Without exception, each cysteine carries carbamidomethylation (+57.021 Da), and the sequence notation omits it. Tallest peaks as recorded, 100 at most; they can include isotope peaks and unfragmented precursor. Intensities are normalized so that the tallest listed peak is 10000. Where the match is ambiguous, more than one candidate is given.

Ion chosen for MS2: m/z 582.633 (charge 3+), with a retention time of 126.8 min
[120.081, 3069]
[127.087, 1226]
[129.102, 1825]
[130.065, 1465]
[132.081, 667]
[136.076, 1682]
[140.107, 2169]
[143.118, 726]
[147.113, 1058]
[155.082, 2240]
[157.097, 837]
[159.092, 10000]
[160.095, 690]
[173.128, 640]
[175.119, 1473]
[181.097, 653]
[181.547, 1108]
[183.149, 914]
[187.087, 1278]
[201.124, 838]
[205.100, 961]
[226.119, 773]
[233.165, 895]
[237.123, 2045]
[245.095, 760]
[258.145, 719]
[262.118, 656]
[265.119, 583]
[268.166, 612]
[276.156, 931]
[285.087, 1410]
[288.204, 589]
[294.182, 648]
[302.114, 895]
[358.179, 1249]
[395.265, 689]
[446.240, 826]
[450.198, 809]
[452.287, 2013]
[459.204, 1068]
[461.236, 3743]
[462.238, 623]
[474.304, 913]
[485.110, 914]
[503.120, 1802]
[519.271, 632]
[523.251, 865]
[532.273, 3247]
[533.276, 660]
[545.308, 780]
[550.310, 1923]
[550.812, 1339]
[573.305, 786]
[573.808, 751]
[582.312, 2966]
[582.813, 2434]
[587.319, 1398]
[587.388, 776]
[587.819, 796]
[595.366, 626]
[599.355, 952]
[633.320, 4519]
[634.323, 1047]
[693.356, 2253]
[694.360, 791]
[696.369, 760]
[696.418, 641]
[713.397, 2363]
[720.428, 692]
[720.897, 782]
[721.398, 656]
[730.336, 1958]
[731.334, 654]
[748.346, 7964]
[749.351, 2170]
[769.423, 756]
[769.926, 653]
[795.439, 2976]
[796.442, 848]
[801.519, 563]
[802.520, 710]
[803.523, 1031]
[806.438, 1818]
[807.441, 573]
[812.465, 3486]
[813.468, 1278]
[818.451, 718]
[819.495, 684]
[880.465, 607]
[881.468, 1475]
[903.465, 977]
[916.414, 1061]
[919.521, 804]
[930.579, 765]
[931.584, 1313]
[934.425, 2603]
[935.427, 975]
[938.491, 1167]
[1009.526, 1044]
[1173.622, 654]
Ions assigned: 147.113 y1, 276.156 y2, 461.236 y4, 532.273 y5, 633.320 y6, 748.346 y7, 934.425 y8, 155.082 b2, 268.166 b3, 452.287 b4, 599.355 b5, 713.397 b6, 812.465 b7, 129.102 y1-H2O, 258.145 y2-H2O, 730.336 y7-H2O, 916.414 y8-H2O, 459.204 y8-NH3(2+), 696.369 b6-NH3, 795.439 b7-NH3, 127.087 a2, 262.118 int. FN, 302.114 int. WD, 395.265 int. PIK[Propionyl], 446.240 int. K[Propionyl]FN, 545.308 int. K[Propionyl]FNV, 120.081 imm. F, 159.092 imm. W, 160.095 imm. W iso1, 462.238 y4 iso1, 533.276 y5 iso1, 634.323 y6 iso1, 731.334 y7-H2O iso1, 749.351 y7 iso1, 796.442 b7-NH3 iso1, 813.468 b7 iso1, 935.427 y8 iso1
Call: GPIK[Propionyl]FNVWDTAGQEK
Estimated probability: 0.90
Close rivals: none
Mods: propionylation on K4 | Explained intensity: 52% | Backbone bonds with an ion: 12 of 14 | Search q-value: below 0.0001 | Protein: GTP-binding nuclear protein Ran (RAN, P62826) | Protein positions: 57-71 | Species: Homo sapiens | Neutral mass: 1744.877 Da | Order taken from the database: G1-P2, G12-Q13

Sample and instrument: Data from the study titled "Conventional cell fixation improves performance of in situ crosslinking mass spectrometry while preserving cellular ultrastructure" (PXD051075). The study covers Escherichia coli and Homo sapiens. Experimental condition: strain: A549; material: cells; treatment: no fixation; dose: 1 mM labeling reagent; time: 30 min labeling; medium: Ham's F-12K with 10% FBS. Enzymatic digestion was performed using trypsin. MS/MS on Orbitrap Eclipse, fragmentation by HCD.